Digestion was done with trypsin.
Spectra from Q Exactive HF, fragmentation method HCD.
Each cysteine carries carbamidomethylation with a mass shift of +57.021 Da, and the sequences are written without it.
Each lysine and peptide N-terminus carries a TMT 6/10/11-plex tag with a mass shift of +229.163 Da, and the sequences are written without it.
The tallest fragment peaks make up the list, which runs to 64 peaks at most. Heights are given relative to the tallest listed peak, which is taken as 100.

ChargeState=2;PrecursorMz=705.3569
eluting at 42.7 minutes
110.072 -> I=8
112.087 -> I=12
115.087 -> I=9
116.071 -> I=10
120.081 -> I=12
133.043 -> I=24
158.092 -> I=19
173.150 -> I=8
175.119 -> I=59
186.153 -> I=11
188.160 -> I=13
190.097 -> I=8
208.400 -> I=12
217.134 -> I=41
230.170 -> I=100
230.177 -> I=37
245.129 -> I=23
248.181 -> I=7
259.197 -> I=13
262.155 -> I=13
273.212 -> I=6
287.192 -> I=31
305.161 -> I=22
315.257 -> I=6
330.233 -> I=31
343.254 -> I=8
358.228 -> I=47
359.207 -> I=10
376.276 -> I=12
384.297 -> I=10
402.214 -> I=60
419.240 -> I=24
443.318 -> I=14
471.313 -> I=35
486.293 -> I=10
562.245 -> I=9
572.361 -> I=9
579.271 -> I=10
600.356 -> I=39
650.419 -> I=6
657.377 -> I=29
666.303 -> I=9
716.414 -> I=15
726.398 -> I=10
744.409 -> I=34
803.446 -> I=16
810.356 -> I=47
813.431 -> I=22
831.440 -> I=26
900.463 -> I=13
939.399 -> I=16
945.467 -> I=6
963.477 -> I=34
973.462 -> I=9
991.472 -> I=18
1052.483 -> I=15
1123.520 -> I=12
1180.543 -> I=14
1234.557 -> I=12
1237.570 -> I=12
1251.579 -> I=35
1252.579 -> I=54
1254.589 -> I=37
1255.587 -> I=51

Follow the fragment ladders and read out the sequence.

Precursor m/z 705.3569 at 2+ works out to 1408.699 Da neutral mass.

y ions: C-terminus first, starting mass water plus a proton (19.018):
y1 175.119: +156.101 = R
y3 419.240: +244.121 = tentatively F + P, or L/I + M, order unknown
y4 579.271: +160.031 = C(+57.02)
y5 666.303: +87.032 = S
y7 810.356: +144.053 = tentatively G + S, order unknown
y8 939.399: +129.043 = E
y9 1052.483: +113.084 = L/I
y10 1123.520: +71.037 = A
Last y -> MH+ (whole peptide): 286.19 = G with the terminal +229.16

Start at 1.007 (a proton) and follow the b series from the N-terminus:
b1 287.192: +286.185 = G with the terminal +229.16
b2 358.228: +71.036 = A
b3 471.313: +113.085 = L/I
b4 600.356: +129.043 = E
b5 657.377: +57.021 = G
b6 744.409: +87.032 = S
b7 831.440: +87.031 = S
b8 991.472: +160.032 = C(+57.02)
What is left from the last b ion to MH+ less water: 400.22 = an unresolved gap

Combined: GALEGSSC{244.121}R. These steps give only the mass of each gap. Mass does not tell L from I, so L stands for either.

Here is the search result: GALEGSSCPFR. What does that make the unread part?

Gap 244.121 -> PF (244.121)
Peptide mass: 1408.697 Da (calculated).

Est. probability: 99%
Peaks accounted for:
175.119  y1
419.240  y3
579.271  y4
666.303  y5
810.356  y7
939.399  y8
1052.483  y9
1123.520  y10
287.192  b1
358.228  b2
471.313  b3
600.356  b4
657.377  b5
744.409  b6
831.440  b7
991.472  b8
158.092  y1-NH3
305.161  y2-NH3
402.214  y3-NH3
562.245  y4-NH3
726.398  b6-H2O
813.431  b7-H2O
973.462  b8-H2O
259.197  a1
330.233  a2
443.318  a3
572.361  a4
716.414  a6
803.446  a7
963.477  a8
217.134  internal-PF-CO
245.129  internal-PF
112.087  immonium R-NH3
120.081  immonium F
133.043  immonium C(cam)
230.170  intact tag